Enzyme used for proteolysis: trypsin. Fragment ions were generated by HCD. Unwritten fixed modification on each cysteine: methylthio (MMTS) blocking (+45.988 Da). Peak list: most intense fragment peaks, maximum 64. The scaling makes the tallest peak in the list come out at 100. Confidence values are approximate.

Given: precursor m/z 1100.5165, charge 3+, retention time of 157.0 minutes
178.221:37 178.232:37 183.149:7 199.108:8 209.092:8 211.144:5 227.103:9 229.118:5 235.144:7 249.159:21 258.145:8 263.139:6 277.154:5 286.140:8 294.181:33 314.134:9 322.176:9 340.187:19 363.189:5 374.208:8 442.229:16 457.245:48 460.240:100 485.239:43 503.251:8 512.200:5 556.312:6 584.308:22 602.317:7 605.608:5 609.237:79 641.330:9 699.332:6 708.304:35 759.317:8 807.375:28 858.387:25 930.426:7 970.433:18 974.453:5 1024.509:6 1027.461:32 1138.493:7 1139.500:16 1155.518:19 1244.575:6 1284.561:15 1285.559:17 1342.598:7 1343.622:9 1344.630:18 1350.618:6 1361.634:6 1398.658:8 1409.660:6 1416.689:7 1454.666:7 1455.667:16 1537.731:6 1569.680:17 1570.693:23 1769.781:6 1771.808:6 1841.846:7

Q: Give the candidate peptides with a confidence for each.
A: EPLYVGVDDDKEVATVDGLEQGYVVCPSEK
Assignment confidence: firm, 99%

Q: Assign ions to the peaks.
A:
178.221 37 ?
178.232 37 ?
183.149 7 int PL-CO
199.108 8 a2
209.092 8 b2-H2O
211.144 5 int PL
227.103 9 b2
229.118 5 int EV
235.144 7 int YV-CO
249.159 21 int LY-CO
258.145 8 y2-H2O
263.139 6 int YV
277.154 5 int LY
286.140 8 int DGL
294.181 33 ?
314.134 9 int PSE
322.176 9 b3-H2O
340.187 19 b3
363.189 5 y3
374.208 8 int PLY
442.229 16 y4-H2O
457.245 48 ?
460.240 100 y4
485.239 43 b4-H2O
503.251 8 b4
512.200 5 ?
556.312 6 ?
584.308 22 b5-H2O
602.317 7 b5
605.608 5 ?
609.237 79 y5
641.330 9 b6-H2O
699.332 6 y12++
708.304 35 y6
759.317 8 ?
807.375 28 y7
858.387 25 ?
930.426 7 ?
970.433 18 y8
974.453 5 ?
1024.509 6 ?
1027.461 32 y9
1138.493 7 y10-NH3
1139.500 16 ?
1155.518 19 y10
1244.575 6 ?
1284.561 15 y11
1285.559 17 y11 13C
1342.598 7 ?
1343.622 9 ?
1344.630 18 ?
1350.618 6 ?
1361.634 6 ?
1398.658 8 ?
1409.660 6 ?
1416.689 7 ?
1454.666 7 y13
1455.667 16 ?
1537.731 6 ?
1569.680 17 y14
1570.693 23 y14 13C
1769.781 6 ?
1771.808 6 ?
1841.846 7 ?

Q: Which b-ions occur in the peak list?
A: b2, b3, b4 and b5.

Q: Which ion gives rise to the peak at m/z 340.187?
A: The annotation at m/z 340.187 is b3, which stands for the first 3 residues (EPL), charge 1+.